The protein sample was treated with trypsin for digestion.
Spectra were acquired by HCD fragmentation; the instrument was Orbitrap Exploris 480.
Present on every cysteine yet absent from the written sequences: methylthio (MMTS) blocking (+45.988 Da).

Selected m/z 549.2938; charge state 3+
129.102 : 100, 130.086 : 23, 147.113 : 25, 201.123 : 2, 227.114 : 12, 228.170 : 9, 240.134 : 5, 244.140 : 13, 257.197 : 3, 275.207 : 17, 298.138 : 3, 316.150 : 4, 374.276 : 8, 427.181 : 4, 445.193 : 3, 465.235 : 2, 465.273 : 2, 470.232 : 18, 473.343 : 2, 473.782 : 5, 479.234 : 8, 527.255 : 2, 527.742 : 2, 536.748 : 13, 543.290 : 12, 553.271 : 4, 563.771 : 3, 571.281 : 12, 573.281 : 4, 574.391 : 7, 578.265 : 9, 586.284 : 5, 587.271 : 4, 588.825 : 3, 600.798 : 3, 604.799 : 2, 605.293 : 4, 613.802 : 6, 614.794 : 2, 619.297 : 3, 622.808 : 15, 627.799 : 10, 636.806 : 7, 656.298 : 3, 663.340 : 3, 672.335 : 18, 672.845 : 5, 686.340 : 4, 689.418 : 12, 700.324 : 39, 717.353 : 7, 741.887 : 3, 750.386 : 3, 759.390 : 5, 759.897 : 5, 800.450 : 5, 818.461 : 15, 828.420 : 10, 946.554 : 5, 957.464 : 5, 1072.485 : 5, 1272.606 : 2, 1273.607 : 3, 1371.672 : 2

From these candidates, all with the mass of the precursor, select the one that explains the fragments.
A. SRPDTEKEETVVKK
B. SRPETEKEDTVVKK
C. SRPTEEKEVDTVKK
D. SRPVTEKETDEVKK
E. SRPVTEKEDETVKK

Answer: B, SRPETEKEDTVVKK. Matches among the b and y ions: 14 for A, 25 for B, 19 for C, 9 for D and 10 for E.

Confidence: 99%
Peaks accounted for:
147.113  y1
275.207  y2
374.276  y3
473.343  y4
574.391  y5
689.418  y6
818.461  y7
946.554  y8
473.782  y8(2+)
588.825  y10(2+)
244.140  b2
470.232  b4
571.281  b5
700.324  b6
828.420  b7
957.464  b8
479.234  b8(2+)
1072.485  b9
536.748  b9(2+)
587.271  b10(2+)
1272.606  b11
636.806  b11(2+)
1371.672  b12
686.340  b12(2+)
750.386  b13(2+)
129.102  y1-H2O
130.086  y1-NH3
257.197  y2-H2O
800.450  y7-H2O
465.273  y8-NH3(2+)
227.114  b2-NH3
553.271  b5-H2O
527.742  b9-H2O(2+)
578.265  b10-H2O(2+)
627.799  b11-H2O(2+)
543.290  prec-H2O(3+)
201.123  TV internal
228.170  VK internal
298.138  DTV-H2O internal
316.150  DTV internal
445.193  EDTV internal
1273.607  b11 M+1